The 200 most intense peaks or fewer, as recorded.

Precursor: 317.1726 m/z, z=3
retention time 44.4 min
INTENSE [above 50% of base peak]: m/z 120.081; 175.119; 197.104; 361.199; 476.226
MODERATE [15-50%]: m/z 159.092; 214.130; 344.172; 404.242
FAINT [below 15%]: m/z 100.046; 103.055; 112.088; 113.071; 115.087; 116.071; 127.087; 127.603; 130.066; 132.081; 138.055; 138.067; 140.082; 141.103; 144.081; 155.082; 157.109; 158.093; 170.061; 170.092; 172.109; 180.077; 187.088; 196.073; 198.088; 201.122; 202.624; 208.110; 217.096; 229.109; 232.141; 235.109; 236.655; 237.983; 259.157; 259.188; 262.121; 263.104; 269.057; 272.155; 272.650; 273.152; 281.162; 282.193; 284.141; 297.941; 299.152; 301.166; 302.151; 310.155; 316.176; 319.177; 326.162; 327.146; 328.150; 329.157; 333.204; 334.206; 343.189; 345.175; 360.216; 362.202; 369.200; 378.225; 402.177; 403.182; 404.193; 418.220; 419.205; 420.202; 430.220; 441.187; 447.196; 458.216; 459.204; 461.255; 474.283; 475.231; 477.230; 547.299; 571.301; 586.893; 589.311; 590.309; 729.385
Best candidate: GRFDLWR, near certain, 99%
Modified residues: none
Precursor error: +3.1 ppm
Backbone bonds with an ion: 5 of 6
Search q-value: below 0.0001
Measured neutral mass: 948.496 Da
Residues the ladder does not order: G1-R2
Peak identities:
112.088	Imm-R-NH3
120.081	Imm-F
157.109	y1-H2O
158.093	y1-NH3
159.092	Imm-W
175.119	y1
197.104	b2-NH3
214.130	b2
235.109	int. FD-CO
263.104	int. FD
333.204	a3
334.206	a3 isotope
343.189	b3-H2O
344.172	b3-NH3
345.175	b3-NH3 isotope
361.199	b3
362.202	b3 isotope
419.205	int. RFD
458.216	b4-H2O
459.204	b4-NH3
474.283	y3
476.226	b4
477.230	b4 isotope
571.301	b5-H2O
589.311	b5
590.309	b5 isotope

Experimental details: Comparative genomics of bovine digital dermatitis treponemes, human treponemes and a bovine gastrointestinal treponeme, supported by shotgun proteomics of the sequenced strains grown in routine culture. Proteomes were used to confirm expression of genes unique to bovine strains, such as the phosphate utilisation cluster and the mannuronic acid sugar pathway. The sample: material: cell pellet. The proteins were cleaved with trypsin. Spectra from Q Exactive.